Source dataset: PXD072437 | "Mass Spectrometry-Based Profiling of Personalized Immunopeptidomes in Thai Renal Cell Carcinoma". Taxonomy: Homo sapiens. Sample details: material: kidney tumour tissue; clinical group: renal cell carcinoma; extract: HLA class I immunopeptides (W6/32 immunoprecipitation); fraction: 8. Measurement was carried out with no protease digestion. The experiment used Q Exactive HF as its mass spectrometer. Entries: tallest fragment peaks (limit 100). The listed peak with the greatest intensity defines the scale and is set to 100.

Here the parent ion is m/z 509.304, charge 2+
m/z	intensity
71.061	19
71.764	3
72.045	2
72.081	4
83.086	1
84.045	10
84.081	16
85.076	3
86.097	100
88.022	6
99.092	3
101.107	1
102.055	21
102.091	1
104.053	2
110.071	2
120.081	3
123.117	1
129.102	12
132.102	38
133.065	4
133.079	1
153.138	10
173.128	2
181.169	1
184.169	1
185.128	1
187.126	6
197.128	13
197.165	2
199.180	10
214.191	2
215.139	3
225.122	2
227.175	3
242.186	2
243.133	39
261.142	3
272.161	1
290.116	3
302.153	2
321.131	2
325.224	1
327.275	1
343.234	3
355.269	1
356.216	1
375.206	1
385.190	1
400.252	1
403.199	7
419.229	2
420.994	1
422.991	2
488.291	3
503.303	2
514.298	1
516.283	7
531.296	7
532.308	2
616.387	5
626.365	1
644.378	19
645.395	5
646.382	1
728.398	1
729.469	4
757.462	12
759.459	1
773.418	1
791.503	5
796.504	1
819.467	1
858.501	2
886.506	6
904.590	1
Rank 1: KITGMLLEI
How sure: tentative
Other candidates: KITGMLLEL - tentative
I/L variants: identical fragment masses.
Peaks accounted for for the first candidate: 84.045 imm. E-H2O; 84.081 imm. K-NH3; 86.097 imm. L/I; 101.107 a1; 102.055 imm. E; 104.053 imm. M; 132.102 y1; 197.128 IT-H2O internal; 199.180 LL-CO internal; 214.191 a2; 215.139 IT internal; 227.175 LL internal; 242.186 b2; 243.133 y2-H2O; 261.142 y2; 272.161 ITG internal; 290.116 TGM internal; 302.153 GML internal; 325.224 b3-H2O; 343.234 b3; 356.216 y3-H2O; 400.252 b4; 403.199 ITGM internal; 503.303 a5; 531.296 b5; 616.387 a6; 626.365 b6-H2O; 644.378 b6; 729.469 a7; 757.462 b7; 886.506 b8